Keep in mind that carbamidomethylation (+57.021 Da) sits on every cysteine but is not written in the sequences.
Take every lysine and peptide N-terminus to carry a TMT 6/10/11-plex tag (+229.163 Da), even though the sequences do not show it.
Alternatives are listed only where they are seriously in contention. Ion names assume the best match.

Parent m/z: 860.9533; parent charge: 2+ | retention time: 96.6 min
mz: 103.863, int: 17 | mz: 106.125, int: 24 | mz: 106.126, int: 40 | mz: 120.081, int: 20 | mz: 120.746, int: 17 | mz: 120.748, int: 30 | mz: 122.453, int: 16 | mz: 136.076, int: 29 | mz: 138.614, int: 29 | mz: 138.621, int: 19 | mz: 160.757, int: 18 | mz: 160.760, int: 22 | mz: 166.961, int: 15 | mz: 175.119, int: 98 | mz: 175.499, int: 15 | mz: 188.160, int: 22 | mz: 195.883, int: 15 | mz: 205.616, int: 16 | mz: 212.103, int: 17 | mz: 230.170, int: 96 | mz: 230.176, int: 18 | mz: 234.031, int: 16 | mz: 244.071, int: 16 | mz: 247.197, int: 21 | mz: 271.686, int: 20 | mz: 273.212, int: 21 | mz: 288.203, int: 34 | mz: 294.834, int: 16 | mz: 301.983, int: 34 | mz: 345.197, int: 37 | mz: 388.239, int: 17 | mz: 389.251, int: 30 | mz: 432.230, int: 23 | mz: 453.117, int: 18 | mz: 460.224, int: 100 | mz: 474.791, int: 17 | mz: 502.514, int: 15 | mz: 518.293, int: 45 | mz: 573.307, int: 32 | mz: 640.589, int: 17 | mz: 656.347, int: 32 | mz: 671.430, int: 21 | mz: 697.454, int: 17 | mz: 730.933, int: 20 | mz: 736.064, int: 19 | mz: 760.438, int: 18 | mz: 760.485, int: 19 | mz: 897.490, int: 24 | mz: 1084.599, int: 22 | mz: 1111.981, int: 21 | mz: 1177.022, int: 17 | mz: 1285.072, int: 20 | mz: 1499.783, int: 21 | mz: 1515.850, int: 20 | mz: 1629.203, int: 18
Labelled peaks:
175.119	y1 +R
288.203	y2 +L
389.251	y3 +T
518.293	y4 +E
345.197	b1 +D
460.224	b2 +D
573.307	b3 +I
1084.599	y9-CH4SO
656.347	b4-CH4SO
897.490	b6-CH4SO
432.230	a2
230.170	intact tag
Possible sequences:
1) DDIM[Oxidation]QLIEETLR, probability 0.99
PTMs: oxidation on M4
Error: +0.3 ppm
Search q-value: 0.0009
Taxon: Drosophila melanogaster
Neutral mass: 1719.892 Da
Residues the ladder does not order: M4-E8

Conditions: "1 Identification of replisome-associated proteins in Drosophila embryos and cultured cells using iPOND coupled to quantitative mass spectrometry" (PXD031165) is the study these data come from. The material is from Drosophila melanogaster. Protease used: trypsin. Precursor fragmentation: HCD.